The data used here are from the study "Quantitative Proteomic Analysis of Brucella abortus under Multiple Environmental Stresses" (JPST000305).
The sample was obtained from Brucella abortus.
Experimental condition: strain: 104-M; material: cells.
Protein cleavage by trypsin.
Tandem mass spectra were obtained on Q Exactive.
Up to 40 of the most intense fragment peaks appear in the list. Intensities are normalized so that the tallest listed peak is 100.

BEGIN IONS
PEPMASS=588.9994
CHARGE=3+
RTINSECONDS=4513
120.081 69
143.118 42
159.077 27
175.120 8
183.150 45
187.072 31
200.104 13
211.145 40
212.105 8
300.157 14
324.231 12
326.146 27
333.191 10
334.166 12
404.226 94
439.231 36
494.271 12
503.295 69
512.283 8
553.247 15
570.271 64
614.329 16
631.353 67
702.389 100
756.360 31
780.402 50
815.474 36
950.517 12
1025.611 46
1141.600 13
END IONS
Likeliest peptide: GIPNNLMPIIAQVATGR
Conf.: 99%
Theoretical neutral mass: 1763.9716 Da; Precursor mass error: +2.7 ppm; Intensity explained: 75%; Cleavages seen: 8 of 16; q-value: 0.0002; Taxon: Brucella abortus; Precursor neutral mass: 1763.976 Da; Order not fixed by the main ion series: G1-M7, P8-I9, T15-G16
What each peak is: 143.118 -> a2; 159.077 -> int TG; 175.120 -> y1; 183.150 -> int IP-CO; 200.104 -> int AQ; 211.145 -> int IP; 212.105 -> int PN; 324.231 -> int PII; 326.146 -> int PNN; 333.191 -> y3; 404.226 -> y4; 439.231 -> int IPNN; 503.295 -> y5; 570.271 -> int PNNLM; 614.329 -> y6-NH3; 631.353 -> y6; 702.389 -> y7; 815.474 -> y8; 950.517 -> b9; 1025.611 -> y10